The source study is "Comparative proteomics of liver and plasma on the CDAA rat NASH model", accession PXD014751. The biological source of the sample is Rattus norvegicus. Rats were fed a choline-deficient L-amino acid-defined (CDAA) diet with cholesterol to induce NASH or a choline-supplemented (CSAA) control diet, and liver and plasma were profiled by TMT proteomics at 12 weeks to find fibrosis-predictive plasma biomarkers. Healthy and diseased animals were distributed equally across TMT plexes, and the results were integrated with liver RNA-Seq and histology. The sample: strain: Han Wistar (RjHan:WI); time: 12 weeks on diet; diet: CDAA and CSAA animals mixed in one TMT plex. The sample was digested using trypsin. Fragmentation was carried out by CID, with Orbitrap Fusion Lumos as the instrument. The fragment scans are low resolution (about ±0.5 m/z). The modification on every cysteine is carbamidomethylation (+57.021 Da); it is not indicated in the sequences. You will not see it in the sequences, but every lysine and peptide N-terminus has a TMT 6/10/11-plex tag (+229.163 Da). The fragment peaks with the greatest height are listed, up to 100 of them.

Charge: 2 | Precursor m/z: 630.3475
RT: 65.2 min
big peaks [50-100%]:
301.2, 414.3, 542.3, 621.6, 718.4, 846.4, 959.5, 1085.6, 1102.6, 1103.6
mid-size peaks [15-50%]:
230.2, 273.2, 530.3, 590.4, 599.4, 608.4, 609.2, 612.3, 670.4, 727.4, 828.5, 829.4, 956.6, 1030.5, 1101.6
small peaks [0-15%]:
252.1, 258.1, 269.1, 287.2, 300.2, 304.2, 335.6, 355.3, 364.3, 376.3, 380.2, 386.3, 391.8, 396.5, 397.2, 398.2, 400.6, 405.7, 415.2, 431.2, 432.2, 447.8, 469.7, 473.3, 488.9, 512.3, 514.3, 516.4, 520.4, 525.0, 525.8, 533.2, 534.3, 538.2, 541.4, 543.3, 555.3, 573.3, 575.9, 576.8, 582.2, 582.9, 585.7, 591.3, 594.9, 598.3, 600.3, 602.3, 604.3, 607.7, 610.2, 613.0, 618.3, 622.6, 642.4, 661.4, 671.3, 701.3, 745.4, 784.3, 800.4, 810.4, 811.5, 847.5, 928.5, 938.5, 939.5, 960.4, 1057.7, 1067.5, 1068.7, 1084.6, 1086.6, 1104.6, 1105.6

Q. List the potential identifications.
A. AIQGAGTQER (0.99)

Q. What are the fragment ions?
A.
273.2: a1
301.2: b1
304.2: y2
386.3: a2
414.3: b2
432.2: y3
514.3: a3
533.2: y4
542.3: b3
543.3: b3 M+1
573.3: y5-NH3
590.4: y5
591.3: y5 M+1
599.4: b4
600.3: b4 M+1
621.6: prec-H2O^2+
642.4: a5
661.4: y6
670.4: b5
671.3: b5 M+1
718.4: y7
727.4: b6
810.4: b7-H2O
828.5: b7
846.4: y8
847.5: y8 M+1
928.5: a8
938.5: b8-H2O
956.6: b8
959.5: y9
960.4: y9 M+1
1067.5: b9-H2O
1085.6: b9
1086.6: b9 M+1

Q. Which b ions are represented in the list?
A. b1, b2, b3, b4, b5, b6, b7, b8 and b9.

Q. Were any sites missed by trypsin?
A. There are none.